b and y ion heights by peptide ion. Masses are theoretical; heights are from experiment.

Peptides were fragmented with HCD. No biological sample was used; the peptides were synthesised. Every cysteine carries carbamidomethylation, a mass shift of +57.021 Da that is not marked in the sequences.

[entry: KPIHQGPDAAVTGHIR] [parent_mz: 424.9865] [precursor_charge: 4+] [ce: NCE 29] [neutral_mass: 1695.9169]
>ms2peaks
583.331[100] y5
482.283[57] y4
508.270[38] b10^2+
508.276[38] b15^3+
472.751[33] b9^2+
292.169[29] y5^2+
682.399[26] y6
523.615[19] y15^3+
425.262[16] y3
213.135[14] y3^2+
437.233[14] b8^2+
346.189[13] y10^3+
288.203[13] y2
476.298[13] b4
341.703[11] y6^2+
241.645[11] y4^2+
753.437[10] y7
175.119[9] y1
518.780[9] y10^2+
453.569[8] y13^3+
547.291[7] y11^2+
377.222[6] y7^2+
331.193[6] b6^2+
412.741[6] y8^2+
238.653[5] b4^2+
302.682[5] b5^2+
824.474[4] y8
679.850[4] y13^2+
470.254[4] y9^2+
339.239[4] b3
557.804[4] b11^2+
939.501[3] y9
491.264[3] y14^3+
1015.532[3] b10
661.378[2] b6
611.320[2] y12^2+
226.155[2] b2
604.357[2] b5
379.719[1] b7^2+
944.495[1] b9
365.196[1] y11^3+
1093.575[1] y11
873.458[1] b8
636.838[1] b13^2+
405.888[1] b12^3+
407.883[1] y12^3+

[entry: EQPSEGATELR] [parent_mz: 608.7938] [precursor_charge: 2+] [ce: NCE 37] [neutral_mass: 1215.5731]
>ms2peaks
959.479[100] y9
862.427[52] y8
646.352[46] y6
775.394[28] y7
288.203[23] y2
258.108[13] b2
175.119[13] y1
480.243[12] y9^2+
518.293[9] y4
589.330[6] y5
417.246[4] y3
442.193[3] b4
355.161[1] b3

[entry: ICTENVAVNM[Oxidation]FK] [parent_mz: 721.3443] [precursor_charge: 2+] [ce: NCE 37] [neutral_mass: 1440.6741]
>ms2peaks
725.365[100] y6
555.260[89] y4
274.122[79] b2
654.328[51] y5
441.217[42] y3
294.181[40] y2
824.433[27] y7
938.476[22] y8
147.113[20] y1
1168.567[17] y10
375.170[15] b3
1067.519[14] y9
504.212[7] b4

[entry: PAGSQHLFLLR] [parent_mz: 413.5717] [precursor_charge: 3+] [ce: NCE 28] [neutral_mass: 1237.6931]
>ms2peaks
571.327[100] y10^2+
548.355[61] y4
535.809[53] y9^2+
289.638[44] b6^2+
661.440[35] y5
401.287[19] y3
578.268[18] b6
399.753[16] y6^2+
798.498[14] y6
169.097[14] b2
175.119[11] y1
441.209[10] b5
346.180[9] b7^2+
419.714[5] b8^2+
288.203[4] y2
507.298[4] y8^2+
226.119[3] b3

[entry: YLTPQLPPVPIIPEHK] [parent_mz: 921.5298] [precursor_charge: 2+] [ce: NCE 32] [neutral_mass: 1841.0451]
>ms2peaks
1126.662[100] y10
510.267[36] y4
833.488[26] y7
563.835[17] y10^2+
277.155[15] b2
284.172[10] y2
1029.609[9] y9
1239.746[8] y11
716.398[8] b6
378.202[6] b3
732.932[6] y13^2+
1464.857[5] y13
603.314[5] b5
623.351[5] y5
147.113[2] y1
783.456[2] y14^2+
1009.572[1] b9

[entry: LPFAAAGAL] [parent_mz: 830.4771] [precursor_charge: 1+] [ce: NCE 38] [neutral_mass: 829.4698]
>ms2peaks
211.144[100] b2
429.250[89] b4
358.213[73] b3
500.287[31] b5
203.139[10] y2
132.102[9] y1
628.345[8] b7
717.393[7] y8
571.324[6] b6
260.160[5] y3
699.382[5] b8

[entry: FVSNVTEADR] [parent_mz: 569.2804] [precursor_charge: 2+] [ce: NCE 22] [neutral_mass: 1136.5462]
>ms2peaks
891.417[100] y8
591.273[48] y5
247.144[45] b2
547.287[13] b5
804.385[11] y7
690.342[11] y6
446.212[8] y8^2+
490.226[7] y4
334.176[7] b3
448.219[6] b4
361.183[5] y3
495.746[3] y9^2+
990.485[3] y9
175.119[3] y1
290.146[2] y2
648.335[1] b6
777.378[1] b7
963.442[1] b9
402.696[1] y7^2+
848.415[1] b8
345.674[1] y6^2+

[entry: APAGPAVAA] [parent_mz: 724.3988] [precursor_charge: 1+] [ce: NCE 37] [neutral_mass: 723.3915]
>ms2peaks
169.097[100] b2
394.208[97] b5
297.156[94] b4
465.246[47] b6
564.314[45] b7
428.250[22] y5
240.134[21] b3
653.362[12] y8
260.160[11] y3
635.351[8] b8
485.272[6] y6
161.092[6] y2
331.198[2] y4
556.309[1] y7

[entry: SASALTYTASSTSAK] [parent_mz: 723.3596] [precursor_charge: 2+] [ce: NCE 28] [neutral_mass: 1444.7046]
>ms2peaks
1016.490[100] y10
915.442[63] y9
752.378[48] y8
1129.573[29] y11
651.331[24] y7
317.146[22] b4
159.076[17] b2
580.294[17] y6
430.230[13] b5
246.108[12] b3
1200.611[8] y12
493.262[7] y5
531.277[7] b6
1287.643[7] y13
305.182[4] y3
406.230[4] y4
147.113[3] y1
218.150[2] y2
458.225[1] y9^2+
694.341[1] b7
795.388[1] b8
565.290[1] y11^2+

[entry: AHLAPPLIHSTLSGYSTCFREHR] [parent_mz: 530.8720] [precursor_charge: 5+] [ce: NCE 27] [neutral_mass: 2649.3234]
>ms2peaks
546.754[100] y8^2+
656.796[31] y10^2+
628.285[29] y9^2+
503.238[26] y7^2+
393.224[20] b4
209.103[17] b2
700.312[17] y11^2+
698.391[15] b14^2+
322.187[14] b3
569.822[14] b11^2+
626.364[9] b12^2+
452.714[6] y6^2+
175.119[6] y1
312.178[5] y2
364.838[4] y8^3+
419.193[3] y9^3+
688.674[3] y17^3+
669.880[3] b13^2+
490.277[3] b5
245.642[3] b5^2+
587.330[3] b6
294.169[2] b6^2+

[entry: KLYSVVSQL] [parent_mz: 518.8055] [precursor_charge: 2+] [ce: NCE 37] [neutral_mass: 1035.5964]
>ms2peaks
591.350[100] b5
132.102[46] y1
690.419[30] b6
492.282[18] b4
405.250[16] b3
777.451[8] b7
260.160[8] y2
242.186[7] b2
347.193[7] y3
905.509[3] b8
389.229[3] b7^2+
632.361[1] y6

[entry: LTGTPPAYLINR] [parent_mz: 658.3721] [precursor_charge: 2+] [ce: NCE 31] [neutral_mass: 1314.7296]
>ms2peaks
472.272[100] y8^2+
943.536[100] y8
846.483[38] y7
1101.605[20] y10
215.139[18] b2
423.745[15] y7^2+
373.208[7] b4
749.430[7] y6
678.393[6] y5
515.330[4] y4
402.246[3] y3
1202.653[3] y11
175.119[2] y1
1044.584[2] y9
289.162[2] y2
272.160[1] b3
470.261[1] b5

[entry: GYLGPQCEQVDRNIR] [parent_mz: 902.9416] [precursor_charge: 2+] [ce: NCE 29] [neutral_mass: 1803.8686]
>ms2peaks
558.347[100] y4
175.119[29] y1
1247.536[29] b11
736.357[26] y12^2+
792.899[21] y13^2+
707.846[20] y11^2+
402.246[16] y3
900.501[9] y7
221.092[8] b2

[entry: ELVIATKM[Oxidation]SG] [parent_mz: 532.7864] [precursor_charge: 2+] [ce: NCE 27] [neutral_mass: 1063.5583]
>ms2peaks
610.286[100] y6
723.371[97] y7
243.134[82] b2
539.249[48] y5
342.202[48] b3
822.439[40] y8
438.202[15] y4
411.723[14] y8^2+
163.071[13] y2
362.189[11] y7^2+
310.107[9] y3
455.286[9] b4